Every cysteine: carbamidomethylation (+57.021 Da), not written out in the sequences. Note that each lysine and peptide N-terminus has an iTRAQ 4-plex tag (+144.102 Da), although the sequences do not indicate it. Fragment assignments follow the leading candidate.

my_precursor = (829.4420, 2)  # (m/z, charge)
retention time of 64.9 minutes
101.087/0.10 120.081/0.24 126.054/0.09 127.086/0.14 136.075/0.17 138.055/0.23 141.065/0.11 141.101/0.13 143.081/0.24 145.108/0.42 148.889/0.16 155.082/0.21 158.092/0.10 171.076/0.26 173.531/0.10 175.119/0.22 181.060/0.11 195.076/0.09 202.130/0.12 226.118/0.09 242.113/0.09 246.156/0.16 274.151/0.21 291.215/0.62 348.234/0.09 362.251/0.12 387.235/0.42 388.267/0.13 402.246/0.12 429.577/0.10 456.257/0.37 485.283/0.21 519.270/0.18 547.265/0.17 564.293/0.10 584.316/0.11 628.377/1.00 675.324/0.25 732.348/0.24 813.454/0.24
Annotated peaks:
whole tag 145.108
y1-NH3 158.092
y1 175.119
int PGS 242.113
a1 246.156
b1 274.151
b2 387.235
a3 519.270
b3 547.265
y6 628.377
b4 675.324
b5 732.348
y8 813.454
Likeliest peptide: ELCQGLGQPGSVLR
Probability correct: 99%
Chemical formula: C67[13C]3H120N21[15N]O22S; Mass error: -2.7 ppm; Backbone bonds with an ion: 8 of 13; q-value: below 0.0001; Organism: Homo sapiens; Precursor neutral mass: 1656.869 Da

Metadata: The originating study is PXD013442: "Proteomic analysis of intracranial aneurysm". Source organism: Homo sapiens. Conditions of this sample: material: brain vessel tissue; groups in itraq mix: control and three intracranial aneurysm subgroups (pooled). Proteolysis was carried out with trypsin. Measured on LTQ Orbitrap (HCD).